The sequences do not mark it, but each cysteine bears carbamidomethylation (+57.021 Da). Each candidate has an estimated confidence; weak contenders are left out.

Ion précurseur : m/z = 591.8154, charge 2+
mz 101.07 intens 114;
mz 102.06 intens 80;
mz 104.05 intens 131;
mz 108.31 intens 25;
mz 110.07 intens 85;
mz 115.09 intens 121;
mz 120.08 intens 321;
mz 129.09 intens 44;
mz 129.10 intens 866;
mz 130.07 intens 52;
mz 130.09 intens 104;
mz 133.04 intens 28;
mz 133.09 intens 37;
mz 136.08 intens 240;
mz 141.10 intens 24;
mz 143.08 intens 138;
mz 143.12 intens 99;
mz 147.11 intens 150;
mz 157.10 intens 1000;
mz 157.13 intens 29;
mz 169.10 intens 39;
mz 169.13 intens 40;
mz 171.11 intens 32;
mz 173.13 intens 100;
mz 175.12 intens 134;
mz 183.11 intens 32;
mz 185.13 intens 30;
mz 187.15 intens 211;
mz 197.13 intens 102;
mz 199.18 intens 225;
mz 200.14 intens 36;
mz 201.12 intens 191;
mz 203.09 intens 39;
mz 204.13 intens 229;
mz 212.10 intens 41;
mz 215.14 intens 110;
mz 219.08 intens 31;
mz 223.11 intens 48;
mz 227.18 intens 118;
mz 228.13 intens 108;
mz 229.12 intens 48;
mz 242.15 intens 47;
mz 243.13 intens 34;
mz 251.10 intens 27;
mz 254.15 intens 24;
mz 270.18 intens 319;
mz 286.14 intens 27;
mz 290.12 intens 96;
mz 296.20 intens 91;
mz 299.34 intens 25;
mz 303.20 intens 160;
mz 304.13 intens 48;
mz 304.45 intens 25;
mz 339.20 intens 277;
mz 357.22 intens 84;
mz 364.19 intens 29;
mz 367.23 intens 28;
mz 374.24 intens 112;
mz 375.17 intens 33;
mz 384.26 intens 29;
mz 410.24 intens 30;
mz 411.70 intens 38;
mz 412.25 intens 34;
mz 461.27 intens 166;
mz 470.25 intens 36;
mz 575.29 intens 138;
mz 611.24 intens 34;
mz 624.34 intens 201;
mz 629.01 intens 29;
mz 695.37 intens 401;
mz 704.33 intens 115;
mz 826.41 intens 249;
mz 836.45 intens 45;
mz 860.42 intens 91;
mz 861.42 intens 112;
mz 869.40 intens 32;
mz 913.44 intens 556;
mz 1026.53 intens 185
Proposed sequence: (carb)-LLSMAYSAVGK
Confidence: 0.99
Theoretical neutral mass: 1181.6114 Da
Share of listed intensity explained: 64%
Peak labels: 147.11 [y(1)], 204.13 [y(2)], 303.20 [y(3)], 374.24 [y(4)], 461.27 [y(5)], 624.34 [y(6)], 695.37 [y(7)], 826.41 [y(8)], 913.44 [y(9)], 1026.53 [y(10)], 157.10 [b(1)], 270.18 [b(2)], 357.22 [b(3)], 130.09 [y(1)-NH3], 339.20 [b(3)-H2O], 470.25 [b(4)-H2O], 129.10 [a(1)], 143.12 [AV-CO internal], 171.11 [AV internal], 173.13 [LS-CO internal], 183.11 [LS-H2O internal], 201.12 [LS internal], 203.09 [MA internal], 219.08 [SM internal], 223.11 [YS-CO internal], 251.10 [YS internal], 290.12 [SMA internal], 104.05 [immonium M], 136.08 [immonium Y]
Probable second peptide in the scan: GGILAIASLIGVEGGNATR, 3+, precursor 590.34. Ions: 175.12 [y(1)], 228.13 [b(3)], 412.25 [b(5)], 575.29 [y(6)], 704.33 [y(7)], 860.42 [y(9)]

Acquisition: Sample source (organism): Homo sapiens. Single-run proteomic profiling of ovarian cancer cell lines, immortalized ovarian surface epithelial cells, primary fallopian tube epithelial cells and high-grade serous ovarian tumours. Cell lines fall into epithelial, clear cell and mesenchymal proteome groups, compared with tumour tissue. Recorded for this sample: material: cell line; strain: IGROV1CP. Enzyme: trypsin. Fragmentation was done with HCD.